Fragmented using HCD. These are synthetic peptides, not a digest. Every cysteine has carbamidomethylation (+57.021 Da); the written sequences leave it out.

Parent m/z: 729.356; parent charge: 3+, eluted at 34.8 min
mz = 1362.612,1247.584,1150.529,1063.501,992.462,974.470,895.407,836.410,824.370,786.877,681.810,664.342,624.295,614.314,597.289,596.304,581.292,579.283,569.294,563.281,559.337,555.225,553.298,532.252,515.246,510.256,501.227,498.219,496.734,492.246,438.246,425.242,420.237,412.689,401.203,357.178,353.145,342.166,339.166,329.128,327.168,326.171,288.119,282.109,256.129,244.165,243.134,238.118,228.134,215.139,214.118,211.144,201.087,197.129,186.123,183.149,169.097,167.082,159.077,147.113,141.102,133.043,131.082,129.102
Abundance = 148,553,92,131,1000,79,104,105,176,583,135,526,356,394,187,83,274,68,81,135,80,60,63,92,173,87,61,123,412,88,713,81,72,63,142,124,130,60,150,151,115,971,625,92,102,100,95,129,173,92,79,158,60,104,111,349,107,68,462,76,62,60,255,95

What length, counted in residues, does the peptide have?
The peptide has 21 residues.

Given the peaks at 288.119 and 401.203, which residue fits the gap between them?
The spacing of 113.084 matches leucine or isoleucine (L/I), whose residue mass is 113.084.

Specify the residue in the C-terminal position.
That is lysine (K).

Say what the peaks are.
y1-H2O 129.102
a2 131.082
C(cam) immonium 133.043
int. AP-CO 141.102
y1 147.113
b2 159.077
int. AP 169.097
int. PI-CO 183.149
int. NV-CO 186.123
int. VP 197.129
int. AE 201.087
int. PI 211.144
int. NV 214.118
int. EL-CO 215.139
int. LN 228.134
int. PSA-H2O 238.118
int. EL 243.134
int. PSA 256.129
b3 288.119
int. PID 326.171
int. SAPA 327.168
int. PAC 329.128
int. ELN-H2O 339.166
int. ELN 357.178
b4 401.203
y7++ 412.689
y4-H2O 420.237
int. VPID 425.242
y4 438.246
y9++ 496.734
b5-NH3 498.219
int. PIDPS 510.256
b5 515.246
y10++ 532.252
int. PACPE 555.225
int. PIDPSA 581.292
b6-H2O 596.304
b6-NH3 597.289
b6 614.314
y12++ 624.295
y6 664.342
y13++ 681.810
y15++ 786.877
y7 824.370
y16++ 836.410
y8 895.407
y9 992.462
y10 1063.501
y11 1150.529
y12 1247.584
y13 1362.612

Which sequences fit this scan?
SAELNVPIDPSAPACPEPGHK, 0.99